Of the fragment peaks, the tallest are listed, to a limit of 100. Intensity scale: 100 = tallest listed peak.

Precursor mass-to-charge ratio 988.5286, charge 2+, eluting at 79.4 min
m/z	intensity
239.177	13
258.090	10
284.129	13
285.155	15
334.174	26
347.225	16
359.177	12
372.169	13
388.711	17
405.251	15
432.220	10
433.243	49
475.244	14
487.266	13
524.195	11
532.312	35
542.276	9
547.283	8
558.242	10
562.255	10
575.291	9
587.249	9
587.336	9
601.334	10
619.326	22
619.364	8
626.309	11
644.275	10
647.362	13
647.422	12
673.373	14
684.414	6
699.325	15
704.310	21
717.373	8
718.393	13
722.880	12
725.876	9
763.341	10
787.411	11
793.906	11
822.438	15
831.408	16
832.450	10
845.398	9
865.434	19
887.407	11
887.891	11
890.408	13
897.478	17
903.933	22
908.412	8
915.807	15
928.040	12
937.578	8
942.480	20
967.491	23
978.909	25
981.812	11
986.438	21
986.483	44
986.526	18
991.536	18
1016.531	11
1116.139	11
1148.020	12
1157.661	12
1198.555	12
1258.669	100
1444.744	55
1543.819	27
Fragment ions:
- y10, 1258.67
- y11 +W, 1444.74
- y11^2, 722.88
- y12 +V, 1543.82
- b3 +YVA, 334.17
- b4 +V, 433.24
- b5 +V, 532.31
- b6 +W, 718.39
- y3-H2O, 405.25
Likeliest peptide: YVAVVWPDILYFSIYK (0.90)
Elemental formula: C101H142N18O23
Bond coverage: 4 of 15
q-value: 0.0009
Neutral mass: 1975.043 Da
Order not shown by the fragments: Y1-A3, P7-K16

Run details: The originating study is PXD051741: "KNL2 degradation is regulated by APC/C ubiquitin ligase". The sample was prepared from Arabidopsis thaliana. Experimental condition: extract: IgG bead affinity purification, in-gel tryptic digest. The digestion used trypsin. Spectra from maXis.